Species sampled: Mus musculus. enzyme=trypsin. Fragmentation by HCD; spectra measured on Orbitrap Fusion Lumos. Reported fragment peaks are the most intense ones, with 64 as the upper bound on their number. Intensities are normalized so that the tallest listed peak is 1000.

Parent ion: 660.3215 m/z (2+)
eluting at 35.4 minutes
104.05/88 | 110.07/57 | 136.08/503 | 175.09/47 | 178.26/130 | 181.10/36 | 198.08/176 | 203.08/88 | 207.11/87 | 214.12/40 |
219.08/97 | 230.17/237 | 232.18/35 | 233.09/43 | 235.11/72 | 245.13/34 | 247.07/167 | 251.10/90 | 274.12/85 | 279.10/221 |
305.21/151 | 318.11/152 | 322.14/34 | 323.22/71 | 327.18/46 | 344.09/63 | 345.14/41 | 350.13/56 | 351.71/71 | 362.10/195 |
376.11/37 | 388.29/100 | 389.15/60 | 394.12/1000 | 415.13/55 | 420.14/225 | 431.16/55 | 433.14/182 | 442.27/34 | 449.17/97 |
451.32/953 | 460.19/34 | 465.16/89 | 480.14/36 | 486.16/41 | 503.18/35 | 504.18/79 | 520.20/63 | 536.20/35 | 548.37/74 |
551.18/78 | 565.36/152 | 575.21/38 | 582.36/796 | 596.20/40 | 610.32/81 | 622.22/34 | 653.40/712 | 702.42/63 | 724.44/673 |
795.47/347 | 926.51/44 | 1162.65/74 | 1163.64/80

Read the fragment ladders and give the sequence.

The precursor at m/z 660.3215, charge 2+, has a neutral mass of 1318.628 Da.

Beginning at water plus a proton (19.018), read the y ions from the C-terminus:
y1 451.32: +432.30 = K(+304.21)
y2 582.36: +131.04 = M
y3 653.40: +71.04 = A
y4 724.44: +71.04 = A
y5 795.47: +71.03 = A
y6 926.51: +131.04 = M
Remainder from the last y ion to MH+: 393.13 = an unassigned stretch

Here is the b series, read from the N-terminus and starting from a proton (1.007):
b2 279.10: +278.09 = a gap, perhaps D + Y, or F + M, or M + M(+15.99)
b3 394.12: +115.02 = D
b5 596.20: +202.08 = a gap, perhaps A + M, or T + T

Reading, N- to C-terminus: [gap 278.09]DMAAAMK(+304.21) (unresolved stretches are given as masses).

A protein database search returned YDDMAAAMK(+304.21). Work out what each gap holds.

278.09 Da is YD, whose residues add up to 278.090.
Whole peptide: calculated 1318.622 Da, measured 1318.628.

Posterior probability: 99%
Labelled peaks: 104.05 = M immonium, 136.08 = Y immonium, 175.09 = internal MA-CO, 203.08 = internal MA, 214.12 = internal AAA, 219.08 = internal DM-CO, 247.07 = internal DM, 251.10 = a2, 274.12 = internal MAA, 279.10 = b2, 305.21 = intact tag, 318.11 = internal DMA, 362.10 = internal DDM, 376.11 = b3-H2O, 389.15 = internal DMAA, 394.12 = b3, 433.14 = internal DDMA, 451.32 = y1, 582.36 = y2, 596.20 = b5, 653.40 = y3, 724.44 = y4, 795.47 = y5, 926.51 = y6